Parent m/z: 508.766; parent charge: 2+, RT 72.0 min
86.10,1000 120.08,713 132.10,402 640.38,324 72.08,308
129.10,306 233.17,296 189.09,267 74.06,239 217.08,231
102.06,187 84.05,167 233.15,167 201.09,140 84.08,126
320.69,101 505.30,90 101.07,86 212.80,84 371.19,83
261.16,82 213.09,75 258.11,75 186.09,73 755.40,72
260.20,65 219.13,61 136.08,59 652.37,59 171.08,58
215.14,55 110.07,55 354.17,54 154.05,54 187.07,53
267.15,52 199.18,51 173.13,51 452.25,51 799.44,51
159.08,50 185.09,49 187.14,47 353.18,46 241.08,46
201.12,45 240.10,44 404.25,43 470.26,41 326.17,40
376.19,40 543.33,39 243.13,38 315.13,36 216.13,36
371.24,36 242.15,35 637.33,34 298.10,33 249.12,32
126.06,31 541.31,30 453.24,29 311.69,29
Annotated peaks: 132.10: y1 +L | 233.15: y2 +T | 258.11: b2 +QE | 371.19: b3 +L | 470.26: b4 +V | 215.14: y2-H2O | 240.10: b2-H2O | 241.08: b2-NH3 | 353.18: b3-H2O | 354.17: b3-NH3 | 452.25: b4-H2O | 453.24: b4-NH3 | 637.33: b6-H2O | 101.07: a1 | 315.13: internal GQE | 72.08: immonium V | 74.06: immonium T | 84.05: immonium E-H2O | 86.10: immonium L/I | 102.06: immonium E
ID: QELVGQETL [firm]
Modifications: none | Elemental formula: C43H73N11O17 | Backbone bonds with an ion: 5 of 8 | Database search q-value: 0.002 | From protein: Negative elongation factor B (NELFB, Q8WX92) | Observed mass: 1015.517 Da

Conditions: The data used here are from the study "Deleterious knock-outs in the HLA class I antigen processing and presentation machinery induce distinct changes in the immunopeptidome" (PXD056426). The sample analysed here came from Homo sapiens. Sample conditions: strain: HAP1; material: cultured cells; extract: HLA class I immunopeptides (W6/32 immunoprecipitation). No enzymatic digestion preceded the measurement of these peptides. Fragment spectra were generated by HCD and measured on Q Exactive HF.